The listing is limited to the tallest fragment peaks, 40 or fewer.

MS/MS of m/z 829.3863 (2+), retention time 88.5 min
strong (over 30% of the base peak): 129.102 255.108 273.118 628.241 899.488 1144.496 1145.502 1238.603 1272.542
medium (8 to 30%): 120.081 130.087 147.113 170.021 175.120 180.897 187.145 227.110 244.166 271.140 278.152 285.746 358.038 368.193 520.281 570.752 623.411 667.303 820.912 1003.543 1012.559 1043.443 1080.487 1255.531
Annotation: 147.113: y_1, 278.152: y_2, 520.281: y_4, 667.303: y_5, 1043.443: y_8, 1144.496: y_9, 1272.542: y_10, 273.118: b_3, 129.102: y_1-H2O, 130.087: y_1-NH3, 1255.531: y_10-NH3, 255.108: b_3-H2O, 368.193: b_4-H2O, 120.081: immonium F, 1145.502: y_9 M+1
Top hit: GNTLQTNDFM[+15.9949]EIMK
P(correct): 0.90
Formula: C69H112N18O25S2 | Matched intensity: 58% | Protein: Dehydrogenase (BATR1942_00615, A0ABM5LTB2) | Species: Bacillus atrophaeus | Observed mass: 1656.758 Da

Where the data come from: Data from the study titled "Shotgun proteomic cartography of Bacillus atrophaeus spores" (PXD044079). Source species: Bacillus atrophaeus ATCC 9372. Experimental condition: strain: ATCC 9372; material: spores; extract: SDS-PAGE single band, trypsin digest. Peptides were generated by digestion with trypsin. Recorded on Q Exactive HF.